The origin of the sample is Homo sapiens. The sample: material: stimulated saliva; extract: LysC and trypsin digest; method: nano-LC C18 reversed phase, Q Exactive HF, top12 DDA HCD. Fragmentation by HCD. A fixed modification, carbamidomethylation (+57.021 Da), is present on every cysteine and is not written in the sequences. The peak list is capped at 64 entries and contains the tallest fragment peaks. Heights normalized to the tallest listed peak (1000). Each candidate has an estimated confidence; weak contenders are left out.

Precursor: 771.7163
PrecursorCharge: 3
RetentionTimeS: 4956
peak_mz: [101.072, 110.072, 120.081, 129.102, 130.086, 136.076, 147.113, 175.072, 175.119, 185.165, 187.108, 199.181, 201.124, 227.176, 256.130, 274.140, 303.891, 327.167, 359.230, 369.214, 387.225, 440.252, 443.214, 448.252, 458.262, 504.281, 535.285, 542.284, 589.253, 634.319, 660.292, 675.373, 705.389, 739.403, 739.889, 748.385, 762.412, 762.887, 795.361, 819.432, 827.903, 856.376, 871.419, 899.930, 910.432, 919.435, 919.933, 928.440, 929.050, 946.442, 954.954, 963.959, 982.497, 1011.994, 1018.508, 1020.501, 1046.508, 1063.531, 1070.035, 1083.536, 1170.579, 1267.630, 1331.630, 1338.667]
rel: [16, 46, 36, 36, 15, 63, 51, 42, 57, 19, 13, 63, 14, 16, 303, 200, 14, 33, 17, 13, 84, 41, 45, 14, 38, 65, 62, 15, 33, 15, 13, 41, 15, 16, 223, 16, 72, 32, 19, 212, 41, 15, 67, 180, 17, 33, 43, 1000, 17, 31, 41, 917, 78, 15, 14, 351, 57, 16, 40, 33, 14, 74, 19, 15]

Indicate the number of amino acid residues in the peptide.
The peptide is 24 residues long.

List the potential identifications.
SSVLAGGSCRAPSTYGGGLSVSSR [99%]

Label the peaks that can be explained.
immonium Y 136.076 | b2 175.072 | y1 175.119 | internal-SV 187.108 | internal-LS 201.124 | b3-H2O 256.130 | b3 274.140 | a4 359.230 | b4-H2O 369.214 | b4 387.225 | b5-H2O 440.252 | y4 448.252 | b5 458.262 | y5 535.285 | y13++ 634.319 | y7 705.389 | y8 762.412 | y9 819.432 | y16++ 827.903 | y17++ 871.419 | y18++ 899.930 | y19-H2O++ 919.435 | y19-NH3++ 919.933 | y19++ 928.440 | y20-H2O++ 954.954 | y20++ 963.959 | y10 982.497 | y21-NH3++ 1011.994 | a11 1018.508 | y21++ 1020.501 | b11 1046.508 | y22++ 1070.035 | y11 1083.536 | y12 1170.579 | y13 1267.630 | b14 1331.630 | y14 1338.667

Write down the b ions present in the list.
b2, b3, b4, b5, b11 and b14.

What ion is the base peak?
m/z 928.440 = y19++; the last 19 residues (GGSCRAPSTYGGGLSVSSR), charge 2+.

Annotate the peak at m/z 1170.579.
The annotation at m/z 1170.579 is y12, which stands for the last 12 residues (STYGGGLSVSSR), charge 1+.